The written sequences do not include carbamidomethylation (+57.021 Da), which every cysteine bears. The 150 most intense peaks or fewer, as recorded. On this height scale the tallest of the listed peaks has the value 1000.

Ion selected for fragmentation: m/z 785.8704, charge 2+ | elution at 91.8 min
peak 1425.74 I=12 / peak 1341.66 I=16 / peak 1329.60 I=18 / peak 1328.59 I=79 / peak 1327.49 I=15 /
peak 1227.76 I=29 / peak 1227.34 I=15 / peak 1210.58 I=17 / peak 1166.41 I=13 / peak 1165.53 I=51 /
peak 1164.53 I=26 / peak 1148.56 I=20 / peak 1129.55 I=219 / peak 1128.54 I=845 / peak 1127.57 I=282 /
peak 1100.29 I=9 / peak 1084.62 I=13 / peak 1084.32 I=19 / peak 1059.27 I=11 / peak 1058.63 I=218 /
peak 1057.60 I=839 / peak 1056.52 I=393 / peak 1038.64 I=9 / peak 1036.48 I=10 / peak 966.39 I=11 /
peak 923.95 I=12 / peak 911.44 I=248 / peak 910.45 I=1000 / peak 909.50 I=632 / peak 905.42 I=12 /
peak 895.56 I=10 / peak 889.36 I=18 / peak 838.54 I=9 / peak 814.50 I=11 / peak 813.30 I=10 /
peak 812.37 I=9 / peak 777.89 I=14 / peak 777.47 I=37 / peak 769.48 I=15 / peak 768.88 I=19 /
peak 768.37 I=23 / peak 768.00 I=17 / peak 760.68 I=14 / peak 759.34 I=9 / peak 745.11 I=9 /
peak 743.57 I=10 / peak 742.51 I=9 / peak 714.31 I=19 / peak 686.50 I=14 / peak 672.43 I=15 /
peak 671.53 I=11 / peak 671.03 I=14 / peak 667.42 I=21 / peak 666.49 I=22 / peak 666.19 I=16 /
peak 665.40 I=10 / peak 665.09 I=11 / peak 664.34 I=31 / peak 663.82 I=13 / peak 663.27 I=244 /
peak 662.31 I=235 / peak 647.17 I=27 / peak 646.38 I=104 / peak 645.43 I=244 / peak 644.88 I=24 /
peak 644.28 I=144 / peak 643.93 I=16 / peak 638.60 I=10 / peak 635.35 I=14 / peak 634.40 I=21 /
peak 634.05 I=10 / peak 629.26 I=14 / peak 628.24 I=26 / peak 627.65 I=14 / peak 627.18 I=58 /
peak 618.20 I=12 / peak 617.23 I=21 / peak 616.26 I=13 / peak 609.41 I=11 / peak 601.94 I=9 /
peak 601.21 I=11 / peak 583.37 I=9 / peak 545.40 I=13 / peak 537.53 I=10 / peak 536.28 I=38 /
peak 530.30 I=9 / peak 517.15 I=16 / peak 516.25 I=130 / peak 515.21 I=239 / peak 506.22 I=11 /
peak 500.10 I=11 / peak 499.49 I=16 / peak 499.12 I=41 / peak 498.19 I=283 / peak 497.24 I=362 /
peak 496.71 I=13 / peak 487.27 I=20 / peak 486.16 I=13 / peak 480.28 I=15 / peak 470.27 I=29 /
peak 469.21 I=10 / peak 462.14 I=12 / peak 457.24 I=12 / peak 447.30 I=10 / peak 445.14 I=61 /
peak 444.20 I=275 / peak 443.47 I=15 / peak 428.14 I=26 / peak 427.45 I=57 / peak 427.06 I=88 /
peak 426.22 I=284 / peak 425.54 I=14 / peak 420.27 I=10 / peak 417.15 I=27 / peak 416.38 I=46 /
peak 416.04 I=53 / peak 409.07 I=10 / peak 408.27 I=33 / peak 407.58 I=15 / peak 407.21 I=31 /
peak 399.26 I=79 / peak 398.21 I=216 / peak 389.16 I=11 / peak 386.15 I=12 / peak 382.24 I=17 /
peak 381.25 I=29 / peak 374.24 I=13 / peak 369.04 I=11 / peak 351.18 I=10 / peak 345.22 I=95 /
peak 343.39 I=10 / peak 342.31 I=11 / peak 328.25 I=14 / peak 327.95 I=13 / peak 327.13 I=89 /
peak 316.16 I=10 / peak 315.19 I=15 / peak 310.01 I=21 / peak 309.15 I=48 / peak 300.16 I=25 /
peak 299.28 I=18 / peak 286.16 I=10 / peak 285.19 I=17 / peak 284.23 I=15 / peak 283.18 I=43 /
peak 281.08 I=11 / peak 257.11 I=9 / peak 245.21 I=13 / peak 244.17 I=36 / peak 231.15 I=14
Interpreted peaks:
| m/z | ion |
|---|---|
| 244.17 | y(2) |
| 407.21 | y(3) |
| 536.28 | y(4) |
| 909.50 | y(7) |
| 1056.52 | y(8) |
| 1127.57 | y(9) |
| 345.22 | b(3) |
| 444.20 | b(4) |
| 515.21 | b(5) |
| 662.31 | b(6) |
| 1164.53 | b(10) |
| 327.13 | b(3)-H2O |
| 426.22 | b(4)-H2O |
| 497.24 | b(5)-H2O |
| 644.28 | b(6)-H2O |
| 645.43 | b(6)-NH3 |
| 416.38 | a(4) |
| 487.27 | a(5) |
| 634.40 | a(6) |
| 427.06 | b(4)-H2O M+1 |
| 445.14 | b(4) M+1 |
| 646.38 | b(6)-NH3 M+1 |
Sequence: ETNVAFPFEEYPK [near certain, 99%]
Formula: C74H103N15O23 | Theoretical neutral mass: 1569.7351 Da | Precursor mass error: -5.6 ppm | Intensity explained: 37% | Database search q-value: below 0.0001 | Observed mass: 1569.726 Da | Residues the ladder does not order: E1-N3, P7-E9, P12-K13

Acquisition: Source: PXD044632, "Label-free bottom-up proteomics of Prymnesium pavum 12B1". The sample originates from Prymnesium parvum. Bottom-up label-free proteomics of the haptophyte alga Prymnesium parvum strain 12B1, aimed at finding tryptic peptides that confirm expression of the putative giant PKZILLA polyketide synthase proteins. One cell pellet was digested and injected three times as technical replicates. The sample: strain: 12B1; material: lyophilized cell pellet; extract: tryptic peptides (urea/SDS lysate). Cleavage enzyme: trypsin. Fragment spectra were generated by CID and measured on Orbitrap Fusion. MS2 resolution: low (0.5 m/z tolerance).